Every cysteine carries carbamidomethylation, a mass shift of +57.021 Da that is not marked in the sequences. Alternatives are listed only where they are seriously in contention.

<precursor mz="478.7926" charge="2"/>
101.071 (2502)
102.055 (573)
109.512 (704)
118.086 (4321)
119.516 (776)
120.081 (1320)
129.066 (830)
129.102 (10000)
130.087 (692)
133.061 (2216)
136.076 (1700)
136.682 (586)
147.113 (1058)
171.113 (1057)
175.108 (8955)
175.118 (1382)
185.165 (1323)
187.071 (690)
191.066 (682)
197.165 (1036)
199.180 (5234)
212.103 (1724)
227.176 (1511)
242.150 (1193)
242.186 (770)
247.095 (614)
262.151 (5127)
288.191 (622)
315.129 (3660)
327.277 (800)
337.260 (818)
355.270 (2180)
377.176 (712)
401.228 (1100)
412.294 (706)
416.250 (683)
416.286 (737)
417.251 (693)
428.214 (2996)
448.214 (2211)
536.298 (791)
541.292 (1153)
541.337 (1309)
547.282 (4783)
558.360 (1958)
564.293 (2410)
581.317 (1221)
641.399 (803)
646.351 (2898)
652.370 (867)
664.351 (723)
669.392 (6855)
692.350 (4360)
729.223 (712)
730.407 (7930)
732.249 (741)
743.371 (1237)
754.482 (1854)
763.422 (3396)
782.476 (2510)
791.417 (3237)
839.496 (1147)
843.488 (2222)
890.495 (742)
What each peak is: {"y1 +V": 118.086, "y2 +G": 175.108, "y3 +L": 288.191, "y4 +Q": 416.250, "b2 +KI": 242.186, "b3 +I": 355.270, "b4 +G": 412.294, "b5 +E": 541.337, "b6 +Q": 669.392, "b7 +L": 782.476, "b8 +G": 839.496, "b3-H2O": 337.260, "b6-NH3": 652.370, "a3": 327.277, "a6": 641.399, "a7": 754.482, "internal-GEQ": 315.129, "internal-IGEQ": 428.214, "Q immonium": 101.071, "E immonium": 102.055}
Best candidate: KIIGEQLGV, probability 99%
PTMs: none
Formula: C43H77N11O13
Theoretical neutral mass: 955.5702 Da
Mass error: +0.4 ppm
Share of listed intensity explained: 34%
Termini: one end was not made by the enzyme
Order not shown by the fragments: K1-I2

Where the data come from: Sample details: organism: Escherichia phage; strain: phi315; material: CsCl-purified phage particles; shiga toxin gene: absent. Protein cleavage by trypsin. Spectra from Orbitrap Fusion Lumos, fragmentation method HCD.